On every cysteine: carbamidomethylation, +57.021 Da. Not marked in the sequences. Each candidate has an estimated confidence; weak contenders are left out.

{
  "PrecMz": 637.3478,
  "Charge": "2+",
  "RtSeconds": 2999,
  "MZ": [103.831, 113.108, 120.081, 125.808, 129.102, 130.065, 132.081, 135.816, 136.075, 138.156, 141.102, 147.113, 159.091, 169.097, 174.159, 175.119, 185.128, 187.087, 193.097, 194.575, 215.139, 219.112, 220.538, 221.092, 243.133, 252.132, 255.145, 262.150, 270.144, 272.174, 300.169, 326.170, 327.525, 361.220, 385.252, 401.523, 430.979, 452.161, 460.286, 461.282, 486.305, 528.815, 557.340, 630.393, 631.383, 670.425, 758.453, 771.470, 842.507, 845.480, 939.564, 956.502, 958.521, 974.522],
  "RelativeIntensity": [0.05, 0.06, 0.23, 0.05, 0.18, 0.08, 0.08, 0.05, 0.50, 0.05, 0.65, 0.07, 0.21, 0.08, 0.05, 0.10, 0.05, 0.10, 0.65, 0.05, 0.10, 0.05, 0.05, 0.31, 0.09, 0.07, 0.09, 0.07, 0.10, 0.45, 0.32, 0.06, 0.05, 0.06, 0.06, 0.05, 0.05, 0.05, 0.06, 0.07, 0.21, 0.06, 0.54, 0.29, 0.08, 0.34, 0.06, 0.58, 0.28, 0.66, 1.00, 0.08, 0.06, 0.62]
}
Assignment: LWESQGLVVSR
Confidence: very strong
Modifications: none
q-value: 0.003
Observed mass: 1272.681 Da
Order not fixed by the main ion series: L1-W2, G6-L7
Ions assigned:
175.119  y1
262.150  y2
361.220  y3
460.286  y4
630.393  y6
758.453  y7
845.480  y8
974.522  y9
300.169  b2
956.502  y9-18
272.174  a2
159.091  immonium W

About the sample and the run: Enzyme used for proteolysis: trypsin. These spectra were measured on Q Exactive.